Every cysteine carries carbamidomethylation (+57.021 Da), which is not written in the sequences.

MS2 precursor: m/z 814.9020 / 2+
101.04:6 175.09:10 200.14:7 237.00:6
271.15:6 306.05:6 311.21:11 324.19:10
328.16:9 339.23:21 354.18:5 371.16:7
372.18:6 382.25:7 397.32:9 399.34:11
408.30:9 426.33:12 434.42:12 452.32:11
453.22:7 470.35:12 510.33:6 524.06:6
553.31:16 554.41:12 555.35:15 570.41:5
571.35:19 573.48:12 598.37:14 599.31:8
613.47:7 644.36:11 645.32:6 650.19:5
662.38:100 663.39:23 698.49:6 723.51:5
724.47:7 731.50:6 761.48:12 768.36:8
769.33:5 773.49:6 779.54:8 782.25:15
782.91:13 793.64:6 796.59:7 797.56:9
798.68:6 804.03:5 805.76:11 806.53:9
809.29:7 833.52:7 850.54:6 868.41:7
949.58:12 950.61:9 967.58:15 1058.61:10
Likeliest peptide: QAQAATPEAVPLQSM(ox)A (high)
PTMs: oxidation on M15
Formula: C68H113N19O25S
Precursor error: +1.2 ppm
Share of listed intensity explained: 49%
Cleavages seen: 9 of 15
From protein: Transmembrane protein (TGME49_301130, A0A125YPB0)
Protein positions: 72-87
Taxon: Toxoplasma gondii
Neutral mass: 1627.789 Da
Peak labels: {"b2": 200.14, "b3-NH3": 311.21, "y3": 324.19, "b3": 328.16, "b4-NH3": 382.25, "b4": 399.34, "b5-H2O or y4": 452.32, "b5": 470.35, "b6-H2O": 553.31, "b6": 571.35, "y6-H2O": 644.36, "y6": 662.38, "y6 13C": 663.39, "y7": 761.48, "b8-H2O": 779.54, "b8": 797.56, "b9-H2O": 850.54, "b9": 868.41, "b10-H2O": 949.58, "b10-H2O 13C": 950.61, "b10": 967.58, "y10": 1058.61}

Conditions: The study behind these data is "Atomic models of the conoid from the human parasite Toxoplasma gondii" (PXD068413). The sample derives from Toxoplasma gondii. The proteins underwent trypsin digestion. Spectra were acquired on Orbitrap Eclipse. The fragment scans are low resolution (about ±0.5 m/z).